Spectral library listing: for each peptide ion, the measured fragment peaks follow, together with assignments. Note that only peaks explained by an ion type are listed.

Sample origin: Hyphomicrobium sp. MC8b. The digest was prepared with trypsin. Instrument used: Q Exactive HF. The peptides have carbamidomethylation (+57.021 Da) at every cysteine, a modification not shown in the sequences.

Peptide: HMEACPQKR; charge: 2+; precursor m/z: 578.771
```text
110.072 | 1000 = H immonium
133.043 | 18 = C(cam) immonium
175.119 | 188 = y1
226.119 | 67 = internal-PQ
241.111 | 72 = a2
269.107 | 238 = b2
286.188 | 26 = y2-NH3
303.215 | 21 = y2
380.139 | 114 = b3-H2O
511.297 | 33 = y4-NH3
528.327 | 83 = y4
688.360 | 27 = y5
759.390 | 117 = y6
870.422 | 23 = y7-H2O
888.439 | 354 = y7
1019.477 | 346 = y8
```
Probability correct: 99%

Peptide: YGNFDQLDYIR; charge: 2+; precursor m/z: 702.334
```text
101.072 | 85 = Q immonium
120.081 | 501 = F immonium
136.076 | 1000 = Y immonium
158.092 | 52 = y1-NH3
172.072 | 64 = internal-GN
175.119 | 384 = y1
193.097 | 80 = a2
221.092 | 202 = b2
234.123 | 109 = internal-NF-CO
244.093 | 66 = internal-DQ
262.118 | 20 = internal-NF
263.101 | 22 = internal-FD
271.176 | 51 = y2-NH3
288.202 | 68 = y2
335.134 | 153 = b3
392.179 | 24 = internal-LDY
434.240 | 26 = y3-NH3
451.266 | 349 = y3
566.292 | 201 = y4
580.205 | 21 = b5-NH3
679.375 | 165 = y5
789.428 | 22 = y6-H2O
790.406 | 137 = y6-NH3
807.435 | 330 = y6
922.464 | 324 = y7
1069.529 | 169 = y8
1183.566 | 50 = y9
1223.559 | 22 = y10-NH3
1240.593 | 90 = y10
```
Probability correct: 99%

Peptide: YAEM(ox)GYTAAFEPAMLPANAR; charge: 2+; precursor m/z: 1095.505
```text
169.097 | 25 = internal-PA
175.119 | 89 = y1
205.064 | 22 = internal-M(ox)G
207.113 | 90 = a2
235.107 | 120 = b2
364.149 | 110 = b3
368.127 | 79 = internal-M(ox)GY
393.173 | 25 = internal-GYTA
504.205 | 31 = b5-CH4SO
511.183 | 32 = b4
511.262 | 104 = y5-NH3
528.288 | 466 = y5
550.196 | 29 = b5-H2O
641.372 | 152 = y6
667.269 | 32 = b6-CH4SO
772.415 | 31 = y7
940.505 | 1000 = y9
1069.547 | 246 = y10
1216.609 | 370 = y11
1287.651 | 419 = y12
1358.694 | 306 = y13
1459.734 | 414 = y14
1679.811 | 98 = y16
```
Probability correct: 99%

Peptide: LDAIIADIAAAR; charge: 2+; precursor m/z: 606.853
```text
86.097 | 1000 = L/I immonium
157.133 | 173 = internal-AI-CO
158.092 | 41 = y1-NH3
159.078 | 28 = internal-DA-CO
175.119 | 272 = y1
185.128 | 108 = internal-AI
187.071 | 29 = internal-DA
201.123 | 131 = a2
229.118 | 732 = b2
246.157 | 37 = y2
282.146 | 27 = b3-H2O
300.155 | 808 = b3
371.192 | 93 = internal-ADIA
385.241 | 99 = a4
388.231 | 33 = y4
413.236 | 98 = b4
501.314 | 399 = y5
616.338 | 132 = y6
687.380 | 362 = y7
800.463 | 483 = y8
913.542 | 100 = y9
984.585 | 44 = y10
```
Probability correct: 99%

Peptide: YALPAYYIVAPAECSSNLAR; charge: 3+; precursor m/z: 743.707
```text
169.097 | 427 = internal-PA
175.119 | 241 = y1
207.112 | 252 = a2
235.107 | 305 = b2
246.157 | 64 = y2
298.139 | 115 = internal-PAE
327.133 | 92 = internal-YY
332.161 | 368 = internal-PAY
348.195 | 56 = b3
473.282 | 59 = y4
495.224 | 306 = y9-H2O++
552.761 | 175 = y10++
560.318 | 113 = y5
608.307 | 218 = internal-PAYYI
647.348 | 269 = y6
679.345 | 184 = b6
707.376 | 113 = internal-PAYYIV
807.376 | 351 = y7
814.412 | 69 = a7
842.406 | 232 = b7
918.409 | 63 = y8-H2O
936.419 | 354 = y8
955.487 | 66 = b8
1007.457 | 281 = y9
1087.487 | 70 = y10-NH3
1104.509 | 1000 = y10
1175.553 | 215 = y11
1274.616 | 164 = y12
```
Probability correct: 99%